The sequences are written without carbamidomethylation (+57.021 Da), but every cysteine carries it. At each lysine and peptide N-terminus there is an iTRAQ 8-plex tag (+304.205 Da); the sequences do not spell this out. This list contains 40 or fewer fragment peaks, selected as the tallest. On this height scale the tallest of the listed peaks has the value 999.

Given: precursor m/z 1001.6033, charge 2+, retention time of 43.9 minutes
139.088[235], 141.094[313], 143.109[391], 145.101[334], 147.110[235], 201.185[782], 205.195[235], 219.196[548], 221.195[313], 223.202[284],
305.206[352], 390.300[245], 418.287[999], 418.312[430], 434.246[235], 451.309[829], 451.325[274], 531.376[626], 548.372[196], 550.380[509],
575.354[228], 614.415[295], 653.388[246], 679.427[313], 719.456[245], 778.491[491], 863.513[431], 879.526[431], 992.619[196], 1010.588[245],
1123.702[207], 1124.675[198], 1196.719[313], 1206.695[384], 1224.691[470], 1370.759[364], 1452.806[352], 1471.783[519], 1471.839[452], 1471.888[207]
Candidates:
* LLTSSGFITVEVK - 99%
Mods: only the fixed ones
Chemical formula: C78[13C]14H156N20[15N]2O26
Calculated monoisotopic mass: 2001.1972 Da
Error: -2.5 ppm
Source protein: Pregnancy zone protein-like (PZP, A0ABI7YCX2)
Species: Felis catus
Stretches of unproven order: none
Explained peaks: 451.325 y1; 550.380 y2; 679.427 y3; 778.491 y4; 879.526 y5; 992.619 y6; 1196.719 y8; 1370.759 y10; 1471.839 y11; 418.287 b1; 531.376 b2; 719.456 b4; 863.513 b6; 1010.588 b7; 1224.691 b9; 1452.806 b11; 614.415 b3-H2O; 1206.695 b9-H2O; 390.300 a1

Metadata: Sample species: Felis catus. Conditions of this sample: time: 7 days post-infection. Proteolytic enzyme: trypsin. What were the spectra measured on? TripleTOF 5600.